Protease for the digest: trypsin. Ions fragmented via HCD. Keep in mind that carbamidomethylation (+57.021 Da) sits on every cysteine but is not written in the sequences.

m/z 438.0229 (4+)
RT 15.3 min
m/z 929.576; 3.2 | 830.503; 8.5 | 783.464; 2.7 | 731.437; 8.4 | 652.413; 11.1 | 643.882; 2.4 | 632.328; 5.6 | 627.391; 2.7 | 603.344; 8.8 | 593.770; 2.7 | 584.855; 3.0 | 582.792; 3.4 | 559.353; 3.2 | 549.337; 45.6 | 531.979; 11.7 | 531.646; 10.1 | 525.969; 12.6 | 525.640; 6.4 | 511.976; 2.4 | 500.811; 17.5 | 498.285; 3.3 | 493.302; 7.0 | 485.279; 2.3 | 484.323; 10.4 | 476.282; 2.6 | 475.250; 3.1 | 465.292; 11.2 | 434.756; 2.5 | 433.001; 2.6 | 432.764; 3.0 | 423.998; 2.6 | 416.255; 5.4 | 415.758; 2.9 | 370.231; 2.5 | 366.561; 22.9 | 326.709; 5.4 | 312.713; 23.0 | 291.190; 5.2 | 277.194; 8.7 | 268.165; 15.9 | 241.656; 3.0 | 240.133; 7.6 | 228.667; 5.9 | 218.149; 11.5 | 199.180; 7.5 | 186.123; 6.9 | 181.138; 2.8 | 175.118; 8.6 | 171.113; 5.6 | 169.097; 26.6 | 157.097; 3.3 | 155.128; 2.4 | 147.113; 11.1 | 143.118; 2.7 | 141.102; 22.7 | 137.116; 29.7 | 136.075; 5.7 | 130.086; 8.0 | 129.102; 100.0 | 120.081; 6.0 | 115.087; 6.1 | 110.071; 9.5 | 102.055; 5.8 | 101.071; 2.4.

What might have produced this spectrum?
GKKVAPAPAVVKKQEAK - very high

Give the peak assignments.
101.071 is imm Q, 102.055 is imm E, 129.102 is y1-H2O, 130.086 is y1-NH3, 147.113 is y1, 169.097 is b2-NH3, 186.123 is b2, 218.149 is y2, 240.133 is int APA, 268.165 is int VAP, 291.190 is b6++, 326.709 is b7++, 366.561 is y10+++, 415.758 is y7++, 465.292 is y8++, 475.250 is y4, 484.323 is b5, 500.811 is y9++, 549.337 is y10++, 584.855 is y11++, 603.344 is y5, 652.413 is b7, 731.437 is y6, 830.503 is y7, 929.576 is y8

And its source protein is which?
Large ribosomal subunit protein eL8 (RPL7A, P62424), residues 9 to 25.

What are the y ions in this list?
y1, y2, y4, y5, y6, y7, y8, y9, y10 and y11.